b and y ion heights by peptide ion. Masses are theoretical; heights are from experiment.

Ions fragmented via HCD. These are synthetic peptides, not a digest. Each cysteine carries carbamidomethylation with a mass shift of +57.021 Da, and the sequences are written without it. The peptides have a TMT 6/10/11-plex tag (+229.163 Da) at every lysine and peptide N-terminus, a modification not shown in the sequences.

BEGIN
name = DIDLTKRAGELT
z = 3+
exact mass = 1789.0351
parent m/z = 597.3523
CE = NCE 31
m/e|rel_int|annotation
120.066|3|y1
233.150|3|y2
345.197|8|b1
458.281|3|b2
502.309|2|y7^2+
552.832|1|y8^2+
572.853|5|b6^2+
573.308|52|b3
609.374|100|y9^2+
666.888|2|y10^2+
686.392|1|b4
723.430|11|y11^2+
779.454|2|b10^2+
835.996|1|b11^2+
END

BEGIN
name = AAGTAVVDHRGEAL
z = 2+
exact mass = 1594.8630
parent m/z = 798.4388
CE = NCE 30
m/e|rel_int|annotation
301.207|7|b1
372.244|6|b2
429.266|3|b3
530.314|3|b4
545.304|2|y5
601.351|8|b5
604.341|8|b10^2+
682.363|100|y6
697.373|11|b12^2+
700.419|9|b6
732.891|7|b13^2+
799.488|6|b7
896.458|3|y8
914.514|82|b8
995.527|4|y9
1066.564|4|y10
1167.612|3|y11
1224.633|3|y12
1295.670|4|y13
END

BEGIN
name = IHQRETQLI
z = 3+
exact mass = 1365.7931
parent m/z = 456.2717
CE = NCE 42
m/e|rel_int|annotation
132.102|75|y1
240.660|21|b2^2+
245.186|15|y2
304.690|17|b3^2+
343.254|100|b1
382.740|47|b4^2+
447.261|55|b5^2+
480.313|57|b2
497.785|82|b6^2+
561.815|88|b7^2+
608.372|16|b3
994.563|7|b6
1122.622|3|b7
END

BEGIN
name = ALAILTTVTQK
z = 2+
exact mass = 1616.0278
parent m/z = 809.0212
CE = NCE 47
m/e|rel_int|annotation
301.207|86|b1
376.276|23|y1
414.291|82|b2
485.328|100|b3
504.334|10|y2
598.413|35|b4
605.382|14|y3
704.450|3|y4
711.497|12|b5
805.498|3|y5
812.544|5|b6
906.546|2|y6
1019.630|2|y7
END

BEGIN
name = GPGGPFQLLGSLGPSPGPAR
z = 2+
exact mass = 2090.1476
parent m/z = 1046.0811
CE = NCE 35
m/e|rel_int|annotation
175.119|32|y1
287.192|77|b1
343.209|9|y3
384.244|10|b2
400.230|6|y4
441.266|39|b3
497.283|60|y5
498.287|80|b4
595.340|9|b5
681.368|32|y7
738.389|64|y8
742.409|29|b6
851.473|26|y9
870.467|86|b7
902.989|26|y19^2+
938.505|27|y10
983.551|66|b8
995.527|100|y11
1096.635|52|b9
1108.611|86|y12
1153.657|27|b10
1221.695|62|y13
1240.689|40|b11
1349.754|36|y14
1353.773|32|b12
1410.794|32|b13
1496.822|12|y15
1507.847|4|b14
1593.875|53|y16
1594.879|60|b15
1650.896|25|y17
1707.918|18|y18
1804.970|42|y19
1917.043|19|b19
END

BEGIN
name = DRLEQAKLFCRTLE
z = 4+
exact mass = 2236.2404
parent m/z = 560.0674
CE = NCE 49
m/e|rel_int|annotation
148.060|48|y1
251.153|71|b2^2+
261.145|16|y2
307.695|3|b3^2+
345.197|100|b1
372.216|56|b4^2+
433.931|39|b7^3+
436.245|39|b5^2+
471.626|27|b8^3+
471.764|18|b6^2+
518.293|15|y4
520.648|10|b9^3+
573.992|6|b10^3+
579.657|10|y12^3+
614.382|18|b3
678.324|24|y5
683.889|6|y9^2+
743.425|18|b4
825.392|26|y6
871.484|6|b5
938.476|18|y7
942.521|23|b6
END

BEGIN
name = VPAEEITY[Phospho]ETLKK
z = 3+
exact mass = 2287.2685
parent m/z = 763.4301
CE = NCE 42
m/e|rel_int|annotation
329.239|100|b1
367.270|6|y2^2+
376.276|42|y1
423.812|6|y3^2+
426.291|2|b2
474.336|13|y4^2+
497.328|8|b3
538.858|5|y5^2+
626.371|10|b4
660.372|3|y6^2+
710.896|6|y7^2+
733.534|12|y2
755.414|19|b5
767.438|6|y8^2+
846.618|6|y3
868.498|5|b6
896.481|2|y10^2+
947.665|7|y4
969.545|2|b7
980.526|5|y12^2+
1076.708|7|y5
1319.738|3|y6
1420.785|3|y7
END

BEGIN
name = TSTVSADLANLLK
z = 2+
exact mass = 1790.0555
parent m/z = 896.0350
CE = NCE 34
m/e|rel_int|annotation
331.218|35|b1
376.276|100|y1
418.250|26|b2
489.360|48|y2
519.298|33|b3
602.444|36|y3
618.366|43|b4
705.398|30|b5
716.487|17|y4
776.435|11|b6
787.524|27|y5
891.462|83|b7
900.608|51|y6
1004.546|18|b8
1015.635|17|y7
1075.583|18|b9
1086.672|17|y8
1173.704|37|y9
1189.626|26|b10
1272.772|8|y10
1302.710|18|b11
1373.820|7|y11
1415.794|21|b12
1460.852|11|y12
END

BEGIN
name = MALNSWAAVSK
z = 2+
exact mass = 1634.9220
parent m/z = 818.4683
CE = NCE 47
m/e|rel_int|annotation
361.211|100|b1
376.276|23|y1
432.248|88|b2
463.308|35|y2
545.332|29|b3
562.376|11|y3
633.413|10|y4
659.375|29|b4
704.450|6|y5
746.407|17|b5
890.530|2|y6
932.486|5|b6
977.562|1|y7
1003.523|6|b7
1074.560|3|b8
END

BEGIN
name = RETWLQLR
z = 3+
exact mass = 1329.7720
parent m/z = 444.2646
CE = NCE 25
m/e|rel_int|annotation
175.119|62|y1
193.639|10|b1^2+
258.161|23|b2^2+
265.176|7|y4^2+
288.203|13|y2
308.684|15|b3^2+
358.216|3|y5^2+
401.724|11|b4^2+
416.262|49|y3
458.266|28|b5^2+
522.295|100|b6^2+
529.346|55|y4
578.837|58|b7^2+
616.362|3|b3
715.425|22|y5
802.441|2|b4
816.473|17|y6
915.525|3|b5
945.515|4|y7
1043.583|7|b6
END

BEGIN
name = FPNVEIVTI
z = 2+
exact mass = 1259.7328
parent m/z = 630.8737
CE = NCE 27
m/e|rel_int|annotation
132.102|4|y1
233.150|58|y2
332.218|8|y3
377.239|3|b1
588.334|9|b3
687.403|16|b4
816.445|100|b5
929.529|72|b6
1028.598|48|b7
1129.646|3|b8
END